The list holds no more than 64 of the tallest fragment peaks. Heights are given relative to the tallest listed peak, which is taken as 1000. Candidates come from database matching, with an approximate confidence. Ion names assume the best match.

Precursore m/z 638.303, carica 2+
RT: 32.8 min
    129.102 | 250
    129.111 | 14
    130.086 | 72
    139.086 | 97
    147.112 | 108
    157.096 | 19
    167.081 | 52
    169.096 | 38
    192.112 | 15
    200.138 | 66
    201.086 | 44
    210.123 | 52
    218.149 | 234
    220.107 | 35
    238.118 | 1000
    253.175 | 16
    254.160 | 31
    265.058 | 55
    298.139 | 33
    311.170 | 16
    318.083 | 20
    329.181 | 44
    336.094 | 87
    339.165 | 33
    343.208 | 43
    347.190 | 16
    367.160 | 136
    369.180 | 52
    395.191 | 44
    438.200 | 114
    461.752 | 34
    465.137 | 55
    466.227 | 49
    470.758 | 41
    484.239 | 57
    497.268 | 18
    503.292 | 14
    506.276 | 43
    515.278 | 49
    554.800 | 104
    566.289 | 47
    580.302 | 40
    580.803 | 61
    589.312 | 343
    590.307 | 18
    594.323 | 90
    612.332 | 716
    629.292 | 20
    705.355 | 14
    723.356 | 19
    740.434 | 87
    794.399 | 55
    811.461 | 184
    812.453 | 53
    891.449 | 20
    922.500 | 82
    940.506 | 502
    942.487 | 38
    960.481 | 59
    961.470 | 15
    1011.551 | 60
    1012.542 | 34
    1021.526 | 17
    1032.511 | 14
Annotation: 147.11: y1 +K | 218.15: y2 +A | 347.19: y3 +E | 515.28: y5 +PA | 612.33: y6 +P | 740.43: y7 +K | 811.46: y8 +A | 940.51: y9 +E | 470.76: y9^2 | 1011.55: y10 +A | 506.28: y10^2 | 554.80: y11^2 +P | 265.06: b2 +S[Phospho]P | 336.09: b3 +A | 465.14: b4 +E | 129.10: y1-H2O | 130.09: y1-NH3 | 200.14: y2-H2O | 329.18: y3-H2O | 497.27: y5-H2O | 594.32: y6-H2O | 922.50: y9-H2O | 461.75: y9-H2O^2 | 167.08: b2-H3PO4 | 238.12: b3-H3PO4 | 318.08: b3-H2O | 367.16: b4-H3PO4 | 438.20: b5-H3PO4 | 566.29: b6-H3PO4 | 960.48: b10-H3PO4 | 589.31: precursor-H3PO4^2 | 629.29: precursor-H2O^2 | 169.10: internal-PA | 201.09: internal-AE | 298.14: internal-PAE | 395.19: internal-PPAE | 466.23: internal-PPAEA
Top hit: S[Phospho]PAEAKPPAEAK
ID confidence: 99%
Theoretical neutral mass: 1274.5908 Da | Bond coverage: 10 of 11 | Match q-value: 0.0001 | Measured neutral mass: 1274.591 Da

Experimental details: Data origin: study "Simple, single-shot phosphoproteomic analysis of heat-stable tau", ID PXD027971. The study covers Macaca mulatta and Rattus norvegicus. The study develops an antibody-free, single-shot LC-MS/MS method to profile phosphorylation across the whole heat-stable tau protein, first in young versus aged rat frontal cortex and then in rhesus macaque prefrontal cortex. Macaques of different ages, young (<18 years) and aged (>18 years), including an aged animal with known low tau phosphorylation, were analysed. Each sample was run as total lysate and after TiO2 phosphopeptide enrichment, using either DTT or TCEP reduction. Enzyme: trypsin. Acquisition instrument: Q Exactive.